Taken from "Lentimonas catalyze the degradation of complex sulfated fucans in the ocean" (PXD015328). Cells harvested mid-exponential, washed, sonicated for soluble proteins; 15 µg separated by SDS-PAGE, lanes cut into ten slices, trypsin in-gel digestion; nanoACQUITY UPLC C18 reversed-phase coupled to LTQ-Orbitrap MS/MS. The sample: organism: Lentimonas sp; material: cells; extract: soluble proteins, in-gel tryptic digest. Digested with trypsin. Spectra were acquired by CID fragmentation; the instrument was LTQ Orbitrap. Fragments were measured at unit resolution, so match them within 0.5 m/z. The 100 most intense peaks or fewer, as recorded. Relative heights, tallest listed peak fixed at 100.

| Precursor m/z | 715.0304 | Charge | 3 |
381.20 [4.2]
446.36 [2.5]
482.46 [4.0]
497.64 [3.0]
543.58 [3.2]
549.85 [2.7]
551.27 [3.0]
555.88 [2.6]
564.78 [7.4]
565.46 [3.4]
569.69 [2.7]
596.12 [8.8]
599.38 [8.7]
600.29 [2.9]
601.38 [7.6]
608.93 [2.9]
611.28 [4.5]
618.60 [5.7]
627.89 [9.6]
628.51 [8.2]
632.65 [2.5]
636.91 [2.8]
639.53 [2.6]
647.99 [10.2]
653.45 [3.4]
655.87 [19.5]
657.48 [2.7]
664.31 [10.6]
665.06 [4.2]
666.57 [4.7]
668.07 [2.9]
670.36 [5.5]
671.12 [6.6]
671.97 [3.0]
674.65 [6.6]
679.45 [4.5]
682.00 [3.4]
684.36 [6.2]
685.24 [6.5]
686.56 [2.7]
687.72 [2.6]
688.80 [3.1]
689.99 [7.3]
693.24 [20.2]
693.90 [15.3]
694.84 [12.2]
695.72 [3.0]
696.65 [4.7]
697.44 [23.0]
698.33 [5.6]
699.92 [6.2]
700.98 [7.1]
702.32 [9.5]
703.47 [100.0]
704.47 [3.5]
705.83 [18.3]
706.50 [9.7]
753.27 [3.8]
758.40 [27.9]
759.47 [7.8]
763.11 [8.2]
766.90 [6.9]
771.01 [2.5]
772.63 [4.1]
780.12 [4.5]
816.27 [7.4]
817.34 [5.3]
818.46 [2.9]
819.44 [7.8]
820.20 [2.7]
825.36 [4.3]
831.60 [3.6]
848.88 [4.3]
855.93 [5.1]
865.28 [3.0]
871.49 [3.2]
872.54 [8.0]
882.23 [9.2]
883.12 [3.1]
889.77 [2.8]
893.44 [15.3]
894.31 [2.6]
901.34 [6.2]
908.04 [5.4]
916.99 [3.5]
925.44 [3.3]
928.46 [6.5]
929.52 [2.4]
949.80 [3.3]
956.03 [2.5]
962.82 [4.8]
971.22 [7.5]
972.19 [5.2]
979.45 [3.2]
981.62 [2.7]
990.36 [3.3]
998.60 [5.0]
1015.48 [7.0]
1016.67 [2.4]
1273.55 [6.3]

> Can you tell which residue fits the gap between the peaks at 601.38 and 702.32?
For a gap of 100.94, the match is threonine (T), with residue mass 101.05.

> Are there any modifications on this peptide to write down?
Yes, record oxidation on M5.

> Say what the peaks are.
* 381.20 = y3
* 599.38 = b12-H2O++
* 601.38 = b6
* 611.28 = y5
* 627.89 = b13-H2O++
* 664.31 = y12++
* 693.24 = b14++
* 702.32 = b7
* 758.40 = y6
* 759.47 = y6 iso1
* 763.11 = y14-H2O++
* 871.49 = y7
* 882.23 = b17++
* 928.46 = y8
* 929.52 = y8 iso1

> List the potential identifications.
- IAGVM(+15.99)ITNPNTSGIFETSFK (0.99)